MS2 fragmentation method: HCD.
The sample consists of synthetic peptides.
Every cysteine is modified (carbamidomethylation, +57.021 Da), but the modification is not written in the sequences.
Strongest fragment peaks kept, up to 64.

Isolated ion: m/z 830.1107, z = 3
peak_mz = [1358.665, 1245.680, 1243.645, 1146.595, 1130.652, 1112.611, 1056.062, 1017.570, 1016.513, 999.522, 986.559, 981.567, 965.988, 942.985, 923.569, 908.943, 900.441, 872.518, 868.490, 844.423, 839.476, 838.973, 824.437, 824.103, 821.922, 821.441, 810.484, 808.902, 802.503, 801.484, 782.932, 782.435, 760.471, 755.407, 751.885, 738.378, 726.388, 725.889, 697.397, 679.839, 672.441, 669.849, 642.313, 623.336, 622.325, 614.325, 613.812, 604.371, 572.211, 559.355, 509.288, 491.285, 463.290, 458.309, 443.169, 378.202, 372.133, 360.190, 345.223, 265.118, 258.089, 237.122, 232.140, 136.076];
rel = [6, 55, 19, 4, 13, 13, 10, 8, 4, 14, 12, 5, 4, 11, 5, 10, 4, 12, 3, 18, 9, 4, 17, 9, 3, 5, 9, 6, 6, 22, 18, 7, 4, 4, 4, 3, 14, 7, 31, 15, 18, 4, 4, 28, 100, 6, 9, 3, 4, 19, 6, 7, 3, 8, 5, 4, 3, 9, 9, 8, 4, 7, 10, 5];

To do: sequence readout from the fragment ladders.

Neutral precursor mass: 2487.310 Da, from m/z 830.1107 at charge 3+.

y ladder as read from the C-terminus, with water plus a proton (19.018) as the base:
y2 232.140: +213.122 = maybe G + R, or N + V; order not shown
y3 345.223: +113.083 = L/I
y4 458.309: +113.086 = L/I
y5 559.355: +101.046 = T
y6 672.441: +113.086 = L/I
y7 801.484: +129.043 = E
y8 872.518: +71.034 = A
y9 986.559: +114.041 = N
y10 1146.595: +160.036 = C(+57.02)
y11 1243.645: +97.050 = P
y12 1358.665: +115.020 = D
Step from the final y ion to the whole peptide (MH+): 1129.65 = unidentified residues

Beginning at a proton (1.007), read the b ions from the N-terminus:
b2 265.118: +264.111 = maybe T + Y; order not shown
b3 378.202: +113.084 = L/I
b4 491.285: +113.083 = L/I
b5 604.371: +113.086 = L/I
b6 760.471: +156.100 = R
b8 1017.570: +257.099 = maybe A + W, or C(+57.02) + P, or E + Q; order not shown
b9 1130.652: +113.082 = L/I
b10 1245.680: +115.028 = D

Putting the steps together: {264.111}LLLR{257.099}LDPCNAELTLL{213.122}. This is not a full sequence. Any L could be I.

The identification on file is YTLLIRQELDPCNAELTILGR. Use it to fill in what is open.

Gap 264.111 -> YT (264.111)
Gap 257.099 -> QE (257.101)
Gap 213.122 -> GR (213.123)
Peptide mass: 2487.316 Da (calculated).

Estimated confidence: confident
Peak assignments:
- 136.076: imm Y
- 232.140: y2
- 237.122: a2
- 258.089: int PC
- 265.118: b2
- 345.223: y3
- 360.190: b3-H2O
- 372.133: int PCN
- 378.202: b3
- 443.169: int PCNA
- 458.309: y4
- 463.290: a4
- 491.285: b4
- 509.288: b8^2+
- 559.355: y5
- 572.211: int PCNAE
- 604.371: b5
- 613.812: y11-NH3^2+
- 622.325: y11^2+
- 672.441: y6
- 679.839: y12^2+
- 751.885: b12^2+
- 760.471: b6
- 801.484: y7
- 808.902: b13^2+
- 824.103: precursor-H2O^3+
- 824.437: precursor-NH3^3+
- 844.423: b14^2+
- 872.518: y8
- 900.441: b15-NH3^2+
- 908.943: b15^2+
- 942.985: y16^2+
- 986.559: y9
- 999.522: y17^2+
- 1017.570: b8
- 1056.062: y18^2+
- 1112.611: y19^2+
- 1130.652: b9
- 1146.595: y10
- 1243.645: y11
- 1245.680: b10
- 1358.665: y12